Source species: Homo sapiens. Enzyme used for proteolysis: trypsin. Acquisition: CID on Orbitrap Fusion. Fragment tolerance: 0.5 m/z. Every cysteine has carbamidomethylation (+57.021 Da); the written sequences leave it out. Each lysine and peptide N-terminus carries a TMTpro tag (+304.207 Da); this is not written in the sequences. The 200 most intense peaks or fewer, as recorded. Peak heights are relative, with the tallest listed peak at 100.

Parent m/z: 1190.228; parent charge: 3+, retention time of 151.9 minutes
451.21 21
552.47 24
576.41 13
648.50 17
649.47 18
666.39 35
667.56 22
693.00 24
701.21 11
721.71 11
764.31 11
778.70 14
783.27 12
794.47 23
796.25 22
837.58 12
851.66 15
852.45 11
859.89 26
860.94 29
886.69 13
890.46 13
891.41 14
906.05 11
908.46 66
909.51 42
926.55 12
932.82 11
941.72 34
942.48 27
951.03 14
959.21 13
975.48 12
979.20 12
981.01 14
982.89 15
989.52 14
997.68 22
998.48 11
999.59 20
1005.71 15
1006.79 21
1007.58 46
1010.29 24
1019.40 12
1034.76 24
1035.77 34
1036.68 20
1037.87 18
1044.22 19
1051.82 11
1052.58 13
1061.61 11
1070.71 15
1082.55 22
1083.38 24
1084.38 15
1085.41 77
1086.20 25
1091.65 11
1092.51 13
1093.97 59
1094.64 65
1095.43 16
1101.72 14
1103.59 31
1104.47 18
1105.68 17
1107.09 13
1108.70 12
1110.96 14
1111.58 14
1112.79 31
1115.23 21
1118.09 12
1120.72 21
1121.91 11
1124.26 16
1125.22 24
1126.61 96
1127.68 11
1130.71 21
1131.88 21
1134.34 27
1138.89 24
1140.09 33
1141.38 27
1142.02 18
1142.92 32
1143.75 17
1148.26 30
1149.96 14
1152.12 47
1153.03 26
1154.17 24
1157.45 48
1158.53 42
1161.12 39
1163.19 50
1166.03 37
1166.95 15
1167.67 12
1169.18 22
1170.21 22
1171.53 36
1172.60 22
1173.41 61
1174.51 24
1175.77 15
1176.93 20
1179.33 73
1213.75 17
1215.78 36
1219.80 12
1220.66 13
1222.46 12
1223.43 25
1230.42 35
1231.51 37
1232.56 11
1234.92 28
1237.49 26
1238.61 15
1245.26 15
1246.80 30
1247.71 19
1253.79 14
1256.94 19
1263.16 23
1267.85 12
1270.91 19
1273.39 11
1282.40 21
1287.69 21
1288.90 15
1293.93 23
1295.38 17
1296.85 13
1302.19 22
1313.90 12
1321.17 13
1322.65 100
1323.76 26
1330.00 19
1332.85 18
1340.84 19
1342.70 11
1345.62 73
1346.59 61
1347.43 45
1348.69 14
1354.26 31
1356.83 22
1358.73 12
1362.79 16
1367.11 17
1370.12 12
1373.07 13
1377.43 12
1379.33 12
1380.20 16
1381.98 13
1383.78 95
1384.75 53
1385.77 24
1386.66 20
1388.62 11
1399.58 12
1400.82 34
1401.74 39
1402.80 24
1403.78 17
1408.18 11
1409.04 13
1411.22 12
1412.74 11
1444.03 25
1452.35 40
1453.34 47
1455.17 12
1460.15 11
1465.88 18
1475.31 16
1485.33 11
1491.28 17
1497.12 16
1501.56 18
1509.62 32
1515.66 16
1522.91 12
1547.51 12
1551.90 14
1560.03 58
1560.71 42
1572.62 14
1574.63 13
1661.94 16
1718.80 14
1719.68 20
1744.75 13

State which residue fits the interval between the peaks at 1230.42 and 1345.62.
A difference of 115.20 is observed; it matches aspartate (D), residue mass 115.03.

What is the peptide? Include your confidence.
CMIQDMFDPEFYMGVYETVNQNTK - 99%

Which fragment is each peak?
1085.41 [b15 2+], 1345.62 [b8], 908.46 [y5], 1346.59 [b8 13C], 1560.03 [b23 2+], 1007.58 [y6], 909.51 [y5 13C], 1452.35 [b21 2+], 1231.51 [b17 2+], 1230.42 [b7], 666.39 [y3], 1035.77 [b14 2+], 941.72 [b12 2+], 1400.82 [y9], 1509.62 [b22 2+], 1112.79 [y16 2+], 552.47 [y2], 1083.38 [b6], 794.47 [y4], 451.21 [y1], 999.59 [y14 2+], 1084.38 [b6 13C], 1718.80 [b11], 1108.70 [y7]

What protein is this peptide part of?
Mini-chromosome maintenance complex-binding protein (MCMBP, Q9BTE3), residues 70 to 93.

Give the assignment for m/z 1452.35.
At m/z 1452.35: b21 2+, corresponding to the first 21 residues (CMIQDMFDPEFYMGVYETVNQ), charge 2+.

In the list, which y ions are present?
y1, y2, y3, y4, y5, y6, y7, y9, y14 and y16.